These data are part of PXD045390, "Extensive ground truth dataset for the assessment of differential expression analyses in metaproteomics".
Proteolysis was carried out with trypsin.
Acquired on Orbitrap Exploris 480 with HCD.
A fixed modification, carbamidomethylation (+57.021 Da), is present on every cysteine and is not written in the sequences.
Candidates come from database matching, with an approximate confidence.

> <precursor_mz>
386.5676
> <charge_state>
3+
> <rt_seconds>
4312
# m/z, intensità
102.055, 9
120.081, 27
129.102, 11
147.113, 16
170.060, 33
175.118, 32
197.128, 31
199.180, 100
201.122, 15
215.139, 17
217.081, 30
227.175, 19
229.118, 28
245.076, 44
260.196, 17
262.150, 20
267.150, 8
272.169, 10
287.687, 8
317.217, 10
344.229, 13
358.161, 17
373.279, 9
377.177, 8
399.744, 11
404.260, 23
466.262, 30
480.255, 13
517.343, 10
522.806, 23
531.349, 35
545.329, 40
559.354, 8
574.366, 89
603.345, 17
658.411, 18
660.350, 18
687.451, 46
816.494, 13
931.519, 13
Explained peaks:
199.180  a2
574.366  y5
687.451  y6
245.076  int DE
175.118  y1
197.128  int LT-H2O
466.262  y8²⁺
217.081  int DE-CO
229.118  int LD
522.806  y9²⁺
404.260  y3
227.175  b2
215.139  int LT
358.161  int LDE
201.122  int LD-CO
816.494  y7
344.229  y6²⁺
931.519  y8
399.744  y7-H2O²⁺
517.343  y4
102.055  immonium E
287.687  y5²⁺
ID: LLDELGLTKR
Confidence: 0.80
Close rivals: LLDEIGLTKR (0.15)
Measured neutral mass: 1156.681 Da